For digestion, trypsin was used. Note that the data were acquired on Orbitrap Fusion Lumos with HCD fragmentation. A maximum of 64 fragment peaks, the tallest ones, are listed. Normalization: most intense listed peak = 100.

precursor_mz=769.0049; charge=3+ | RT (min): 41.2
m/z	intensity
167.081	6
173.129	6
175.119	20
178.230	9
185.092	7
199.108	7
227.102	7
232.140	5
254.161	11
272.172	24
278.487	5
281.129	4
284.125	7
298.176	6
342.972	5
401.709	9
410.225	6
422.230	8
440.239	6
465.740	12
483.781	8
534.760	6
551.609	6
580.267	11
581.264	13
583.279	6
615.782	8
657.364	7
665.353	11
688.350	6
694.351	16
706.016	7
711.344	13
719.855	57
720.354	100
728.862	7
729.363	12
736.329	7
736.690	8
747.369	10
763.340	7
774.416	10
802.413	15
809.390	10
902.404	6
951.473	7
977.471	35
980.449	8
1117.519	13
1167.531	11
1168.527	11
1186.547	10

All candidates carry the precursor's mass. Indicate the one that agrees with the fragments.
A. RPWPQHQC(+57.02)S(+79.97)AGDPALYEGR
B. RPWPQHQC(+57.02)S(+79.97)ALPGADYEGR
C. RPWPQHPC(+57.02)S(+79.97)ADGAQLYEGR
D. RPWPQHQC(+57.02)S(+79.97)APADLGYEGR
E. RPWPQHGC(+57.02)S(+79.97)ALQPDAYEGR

(D)

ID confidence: 99%
Assigned peaks: [(977.47, "y(9)"), (175.12, "y(1)"), (694.35, "y(6)"), (802.41, "b(6)"), (581.26, "y(5)"), (1117.52, "y(11)-H3PO4"), (465.74, "b(7)++"), (665.35, "b(5)"), (580.27, "b(9)-H3PO4++"), (254.16, "b(2)"), (774.42, "a(6)"), (809.39, "y(7)"), (401.71, "b(6)++"), (422.23, "b(3)-H2O"), (615.78, "b(10)-H3PO4++"), (284.13, "internal PAD"), (440.24, "b(3)"), (232.14, "y(2)")]